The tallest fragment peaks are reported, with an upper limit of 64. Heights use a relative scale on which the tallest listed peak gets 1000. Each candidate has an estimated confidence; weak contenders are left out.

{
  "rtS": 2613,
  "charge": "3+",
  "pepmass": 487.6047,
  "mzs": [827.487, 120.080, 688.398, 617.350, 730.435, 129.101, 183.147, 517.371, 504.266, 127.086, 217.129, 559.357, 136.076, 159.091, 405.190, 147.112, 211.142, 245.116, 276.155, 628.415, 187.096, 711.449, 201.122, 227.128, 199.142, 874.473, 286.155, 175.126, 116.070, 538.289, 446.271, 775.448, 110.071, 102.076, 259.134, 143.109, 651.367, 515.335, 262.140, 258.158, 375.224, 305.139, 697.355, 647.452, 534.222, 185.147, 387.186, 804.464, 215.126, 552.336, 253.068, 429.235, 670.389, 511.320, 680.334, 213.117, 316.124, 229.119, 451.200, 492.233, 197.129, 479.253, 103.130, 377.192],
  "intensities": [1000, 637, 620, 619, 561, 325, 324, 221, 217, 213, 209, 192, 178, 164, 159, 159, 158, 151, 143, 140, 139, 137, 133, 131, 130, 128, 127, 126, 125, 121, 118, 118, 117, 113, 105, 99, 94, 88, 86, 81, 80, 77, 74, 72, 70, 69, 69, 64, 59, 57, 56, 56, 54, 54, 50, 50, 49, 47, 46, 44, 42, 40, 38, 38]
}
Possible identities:
1. DLKPENILYLDK (high)
Precursor neutral mass: 1459.792 Da
Fragment ions: 129.10 = y1-18; 136.08 = immonium Y; 147.11 = y1; 201.12 = a2; 229.12 = b2; 245.12 = y2-17; 262.14 = y2; 375.22 = y3; 504.27 = y8^2; 538.29 = y4; 651.37 = y5; 680.33 = b6-17; 697.36 = b6

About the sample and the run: Proteins were digested with trypsin.